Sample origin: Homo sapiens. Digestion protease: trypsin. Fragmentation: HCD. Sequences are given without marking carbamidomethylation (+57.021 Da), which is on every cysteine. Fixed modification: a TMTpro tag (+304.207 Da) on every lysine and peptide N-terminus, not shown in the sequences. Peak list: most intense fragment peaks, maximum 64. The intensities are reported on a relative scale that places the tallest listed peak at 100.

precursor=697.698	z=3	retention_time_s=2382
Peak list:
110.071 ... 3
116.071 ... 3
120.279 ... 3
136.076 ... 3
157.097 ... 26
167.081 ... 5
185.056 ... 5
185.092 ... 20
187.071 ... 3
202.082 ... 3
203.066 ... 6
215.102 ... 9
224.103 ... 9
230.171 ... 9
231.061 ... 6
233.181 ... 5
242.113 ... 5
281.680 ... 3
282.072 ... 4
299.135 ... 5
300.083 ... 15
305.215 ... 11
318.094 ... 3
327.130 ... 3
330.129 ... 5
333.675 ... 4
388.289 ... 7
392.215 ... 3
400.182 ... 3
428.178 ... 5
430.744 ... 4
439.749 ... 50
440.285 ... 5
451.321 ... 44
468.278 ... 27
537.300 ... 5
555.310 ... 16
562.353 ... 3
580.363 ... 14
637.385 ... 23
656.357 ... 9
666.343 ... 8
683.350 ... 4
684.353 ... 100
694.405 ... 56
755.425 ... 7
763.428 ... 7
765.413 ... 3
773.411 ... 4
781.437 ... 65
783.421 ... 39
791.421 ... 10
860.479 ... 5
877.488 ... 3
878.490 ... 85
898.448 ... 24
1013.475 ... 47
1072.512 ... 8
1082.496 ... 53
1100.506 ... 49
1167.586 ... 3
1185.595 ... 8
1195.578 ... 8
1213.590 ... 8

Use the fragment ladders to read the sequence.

The precursor appears at m/z 697.698 with charge 3+; its neutral mass is 2090.072 Da.

y-ion ladder, read starting at the C-terminus, from H2O plus a proton (19.018):
y1 451.321: +432.303 = K(+304.21)
y2 580.363: +129.042 = E
y3 637.385: +57.022 = G
y4 694.405: +57.020 = G
y5 781.437: +87.032 = S
y6 878.490: +97.053 = P
From the final y ion to the full peptide (MH+): 1212.59 = a stretch of undetermined residues

b ions: N-terminus first, starting mass one proton (1.007):
b1 468.278: +467.271 = Y with the terminal +304.21
b2 555.310: +87.032 = S
b3 684.353: +129.043 = E
b4 783.421: +99.068 = V
b5 898.448: +115.027 = D
b6 1013.475: +115.027 = D
b7 1100.506: +87.031 = S
b8 1213.590: +113.084 = L/I

Result: YSEVDDSLPSGGEK, 2090.066 Da (calculated). The steps do not tell L from I, so the letters chosen there are not shown by the ladders.

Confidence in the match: secure
Fragment annotation:
| m/z | ion |
|---|---|
| 136.08 | imm. Y |
| 157.10 | internal-PS-CO |
| 167.08 | internal-PS-H2O |
| 185.06 | internal-DS-H2O |
| 185.09 | internal-PS |
| 187.07 | internal-GE |
| 202.08 | internal-SGG |
| 203.07 | internal-DS |
| 215.10 | internal-VD |
| 224.10 | internal-PSG-H2O |
| 231.06 | internal-DD |
| 242.11 | internal-PSG |
| 281.68 | y2-H2O++ |
| 299.14 | internal-PSGG |
| 300.08 | internal-DDS-H2O |
| 305.22 | cleaved tag |
| 318.09 | internal-DDS |
| 330.13 | internal-VDD |
| 428.18 | internal-PSGGE |
| 430.74 | y6-H2O++ |
| 439.75 | y6++ |
| 440.29 | a1+ |
| 451.32 | y1+ |
| 468.28 | b1+ |
| 537.30 | b2-H2O+ |
| 555.31 | b2+ |
| 562.35 | y2-H2O+ |
| 580.36 | y2+ |
| 637.39 | y3+ |
| 656.36 | a3+ |
| 666.34 | b3-H2O+ |
| 684.35 | b3+ |
| 694.41 | y4+ |
| 755.43 | a4+ |
| 763.43 | y5-H2O+ |
| 765.41 | b4-H2O+ |
| 781.44 | y5+ |
| 783.42 | b4+ |
| 860.48 | y6-H2O+ |
| 878.49 | y6+ |
| 898.45 | b5+ |
| 1013.48 | b6+ |
| 1072.51 | a7+ |
| 1082.50 | b7-H2O+ |
| 1100.51 | b7+ |
| 1185.60 | a8+ |
| 1195.58 | b8-H2O+ |
| 1213.59 | b8+ |